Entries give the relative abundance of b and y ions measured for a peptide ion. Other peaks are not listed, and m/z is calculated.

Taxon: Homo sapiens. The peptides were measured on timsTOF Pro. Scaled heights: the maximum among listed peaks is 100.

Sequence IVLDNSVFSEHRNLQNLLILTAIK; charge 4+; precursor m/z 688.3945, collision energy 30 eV
<pre>
- 213.160/61.3% "b2"
- 331.234/42.3% "y3"
- 432.282/31.9% "y4"
- 441.271/62.0% "b4"
- 545.366/43.6% "y5"
- 555.314/56.4% "b5"
- 642.346/42.3% "b6"
- 658.450/60.1% "y6"
- 771.534/14.1% "y7"
- 824.007/100.0% "y14++"
- 876.955/33.7% "b15++"
- 888.483/44.2% "b8"
- 932.044/46.0% "y16++"
- 933.977/38.0% "b16++"
- 998.661/6.1% "y9"
- 1005.578/51.5% "y17++"
- 1047.061/52.1% "b18++"
- 1104.557/33.1% "b10"
</pre>

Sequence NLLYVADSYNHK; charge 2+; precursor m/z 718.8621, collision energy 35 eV
<pre>
- 284.172/47.3% "y2"
- 341.218/93.7% "b3"
- 504.282/100.0% "b4"
- 561.278/46.8% "y4"
- 603.350/33.7% "b5"
- 648.310/87.3% "y5"
- 763.337/46.3% "y6"
- 834.374/21.9% "y7"
- 876.446/14.6% "b8"
- 933.442/45.8% "y8"
- 1096.506/56.6% "y9"
- 1209.590/37.1% "y10"
</pre>

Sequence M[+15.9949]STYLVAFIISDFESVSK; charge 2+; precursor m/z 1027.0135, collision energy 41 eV
<pre>
- 612.270/28.4% "b5"
- 711.338/100.0% "b6"
- 811.383/83.8% "y7"
- 898.415/25.7% "y8"
- 929.444/97.3% "b8"
</pre>

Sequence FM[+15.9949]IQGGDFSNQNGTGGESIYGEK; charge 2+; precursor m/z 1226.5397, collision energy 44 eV
<pre>
- 333.177/83.0% "y3"
- 496.240/83.0% "y4"
- 536.254/59.6% "b4"
- 650.297/86.2% "b6"
- 765.324/80.9% "b7"
- 882.420/9.6% "y8"
- 999.424/100.0% "b9"
</pre>

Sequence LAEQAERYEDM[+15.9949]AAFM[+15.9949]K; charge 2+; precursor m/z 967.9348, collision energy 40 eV
<pre>
- 294.148/27.0% "y2"
- 441.217/70.3% "y3"
- 442.230/100.0% "b4"
- 512.254/72.9% "y4"
- 974.396/43.2% "y8"
</pre>

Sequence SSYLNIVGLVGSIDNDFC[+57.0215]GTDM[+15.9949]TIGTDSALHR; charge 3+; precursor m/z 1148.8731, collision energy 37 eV
<pre>
- 338.135/18.4% "b3"
- 565.262/7.4% "b5"
- 583.331/41.2% "y5"
- 678.346/51.5% "b6"
- 745.849/100.0% "y14++"
- 777.414/27.9% "b7"
- 1103.609/19.1% "b11"
- 1249.550/58.1% "y23++"
</pre>

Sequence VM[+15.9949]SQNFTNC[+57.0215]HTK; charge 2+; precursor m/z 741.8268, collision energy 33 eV
<pre>
- 247.111/69.5% "b2"
- 248.160/87.0% "y2"
- 334.143/86.3% "b3"
- 385.219/64.9% "y3"
- 462.202/68.7% "b4"
- 545.250/44.3% "y4"
- 576.245/48.9% "b5"
- 659.293/88.5% "y5"
- 723.313/69.5% "b6"
- 760.341/77.1% "y6"
- 824.361/63.4% "b7"
- 907.409/35.9% "y7"
- 938.404/32.1% "b8"
- 1021.452/100.0% "y8"
- 1149.511/28.2% "y9"
- 1236.543/91.6% "y10"
</pre>

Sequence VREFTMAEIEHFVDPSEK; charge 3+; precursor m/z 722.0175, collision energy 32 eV
<pre>
- 276.155/33.6% "y2"
- 363.187/9.9% "y3"
- 385.219/34.0% "b3"
- 418.210/28.8% "b7++"
- 460.240/7.4% "y4"
- 479.735/17.4% "y8++"
- 482.731/21.0% "b8++"
- 532.288/17.7% "b4"
- 544.256/20.4% "y9++"
- 575.267/18.1% "y5"
- 600.798/19.8% "y10++"
- 603.795/8.4% "b10++"
- 633.336/16.2% "b5"
- 672.324/23.1% "b11++"
- 674.336/31.7% "y6"
- 745.858/30.1% "b12++"
- 764.376/15.8% "b6"
- 766.359/21.4% "y13++"
- 795.393/38.2% "b13++"
- 816.882/22.3% "y14++"
- 821.404/26.0% "y7"
- 835.413/11.3% "b7"
- 852.906/100.0% "b14++"
- 890.417/25.2% "y15++"
- 944.949/23.1% "b16++"
- 954.938/20.6% "y16++"
- 958.463/29.6% "y8"
- 964.456/17.7% "b8"
- 1009.470/20.0% "b17++"
- 1077.540/12.6% "b9"
- 1087.505/15.6% "y9"
- 1206.582/19.1% "b10"
</pre>

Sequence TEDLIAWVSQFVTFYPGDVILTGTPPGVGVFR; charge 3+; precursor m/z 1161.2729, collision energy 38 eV
<pre>
- 643.330/34.0% "b6"
- 828.473/100.0% "y8"
- 829.409/42.8% "b7"
- 841.467/53.1% "y17++"
- 986.542/10.8% "y10"
- 1170.125/47.4% "y22++"
- 1389.705/43.3% "b12"
- 1420.245/30.4% "y26++"
</pre>